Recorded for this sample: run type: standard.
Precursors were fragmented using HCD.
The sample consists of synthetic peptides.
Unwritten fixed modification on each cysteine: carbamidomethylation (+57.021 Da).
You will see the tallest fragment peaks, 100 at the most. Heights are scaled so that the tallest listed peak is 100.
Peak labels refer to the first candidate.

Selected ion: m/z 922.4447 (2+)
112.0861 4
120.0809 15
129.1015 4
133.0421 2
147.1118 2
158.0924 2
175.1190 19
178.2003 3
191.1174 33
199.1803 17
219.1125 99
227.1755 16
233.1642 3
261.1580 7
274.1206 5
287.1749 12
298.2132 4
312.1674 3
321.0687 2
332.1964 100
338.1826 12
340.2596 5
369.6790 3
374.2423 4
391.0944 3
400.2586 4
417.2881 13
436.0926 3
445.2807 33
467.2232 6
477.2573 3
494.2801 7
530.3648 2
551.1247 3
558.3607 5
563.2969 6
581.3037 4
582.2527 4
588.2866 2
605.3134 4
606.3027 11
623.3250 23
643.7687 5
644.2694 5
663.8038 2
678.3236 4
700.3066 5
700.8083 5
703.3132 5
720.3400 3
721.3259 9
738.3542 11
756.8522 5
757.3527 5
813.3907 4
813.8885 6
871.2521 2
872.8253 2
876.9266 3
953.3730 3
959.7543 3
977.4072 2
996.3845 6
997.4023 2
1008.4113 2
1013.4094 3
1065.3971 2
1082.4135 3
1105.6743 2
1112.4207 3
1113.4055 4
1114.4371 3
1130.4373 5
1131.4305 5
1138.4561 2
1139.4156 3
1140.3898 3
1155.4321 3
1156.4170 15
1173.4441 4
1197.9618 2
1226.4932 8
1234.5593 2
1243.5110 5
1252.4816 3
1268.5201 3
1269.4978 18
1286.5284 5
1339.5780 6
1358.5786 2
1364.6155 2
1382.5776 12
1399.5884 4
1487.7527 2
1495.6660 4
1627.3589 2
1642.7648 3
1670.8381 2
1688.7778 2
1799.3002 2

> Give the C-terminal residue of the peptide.
R = arginine.

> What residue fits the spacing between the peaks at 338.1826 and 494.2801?
Difference 156.0975, in line with arginine (R) (residue mass 156.1011).

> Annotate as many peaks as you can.
175.1190 y1, 338.1826 y2, 494.2801 y3, 623.3250 y4, 738.3542 y5, 1013.4094 y7, 1173.4441 y8, 1286.5284 y9, 643.7687 y9++, 700.3066 y10++, 756.8522 y11++, 813.3907 y12++, 219.1125 b2, 332.1964 b3, 445.2807 b4, 558.3607 b5, 158.0924 y1-NH3, 477.2573 y3-NH3, 605.3134 y4-H2O, 606.3027 y4-NH3, 720.3400 y5-H2O, 721.3259 y5-NH3, 996.3845 y7-NH3, 1155.4321 y8-H2O, 1156.4170 y8-NH3, 1268.5201 y9-H2O, 1269.4978 y9-NH3, 1382.5776 y10-NH3, 1495.6660 y11-NH3, 191.1174 a2, 417.2881 a4, 199.1803 internal LI-CO, 227.1755 internal LI, 233.1642 internal FL-CO, 261.1580 internal FL, 274.1206 internal LC, 321.0687 internal CC, 340.2596 internal LII, 374.2423 internal FLI, 391.0944 internal CDD, 436.0926 internal CCD, 551.1247 internal CCDD, 112.0861 R-NH3 immonium, 120.0809 F immonium, 133.0421 C(cam) immonium, 644.2694 y9++ M+1, 700.8083 y10++ M+1, 757.3527 y11++ M+1, 813.8885 y12++ M+1

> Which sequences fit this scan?
AFLIILCCDDERYR
Confidence: very high, 99%

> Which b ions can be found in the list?
b2, b3, b4 and b5.

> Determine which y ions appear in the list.
y1, y2, y3, y4, y5, y7, y8, y9, y10, y11 and y12.

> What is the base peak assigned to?
m/z 332.1964, ion b3, the first 3 residues (AFL), charge 1+.